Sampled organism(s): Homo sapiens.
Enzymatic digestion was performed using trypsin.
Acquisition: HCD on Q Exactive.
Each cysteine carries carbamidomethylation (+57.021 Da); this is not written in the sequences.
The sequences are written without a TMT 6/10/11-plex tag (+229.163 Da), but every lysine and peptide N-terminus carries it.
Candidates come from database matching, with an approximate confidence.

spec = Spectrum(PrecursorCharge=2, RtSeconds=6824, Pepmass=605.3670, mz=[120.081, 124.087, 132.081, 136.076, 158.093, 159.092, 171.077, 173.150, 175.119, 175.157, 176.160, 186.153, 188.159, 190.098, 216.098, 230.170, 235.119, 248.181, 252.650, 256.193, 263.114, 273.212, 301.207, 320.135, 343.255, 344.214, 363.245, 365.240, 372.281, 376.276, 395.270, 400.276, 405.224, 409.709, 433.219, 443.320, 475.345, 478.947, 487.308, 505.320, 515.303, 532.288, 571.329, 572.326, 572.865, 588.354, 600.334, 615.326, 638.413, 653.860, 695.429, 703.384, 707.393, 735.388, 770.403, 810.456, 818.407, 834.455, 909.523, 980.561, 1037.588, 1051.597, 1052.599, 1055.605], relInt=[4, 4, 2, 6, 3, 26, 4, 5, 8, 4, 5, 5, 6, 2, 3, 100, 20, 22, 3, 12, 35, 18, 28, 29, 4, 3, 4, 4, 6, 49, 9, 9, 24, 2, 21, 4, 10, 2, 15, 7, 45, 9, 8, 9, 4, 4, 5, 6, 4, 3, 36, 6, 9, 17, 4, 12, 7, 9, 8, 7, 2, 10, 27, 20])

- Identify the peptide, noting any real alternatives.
  AVDGYVK
Confidence: 99%

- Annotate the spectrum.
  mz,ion
230.170,tag ion
376.276,y1
515.303,b3
695.429,y4
301.207,b1
273.212,a1
735.388,b5
487.308,a3
810.456,y5
475.345,y2
707.393,a5
572.326,b4
400.276,b2
834.455,b6
909.523,y6
372.281,a2
136.076,Imm-Y
638.413,y3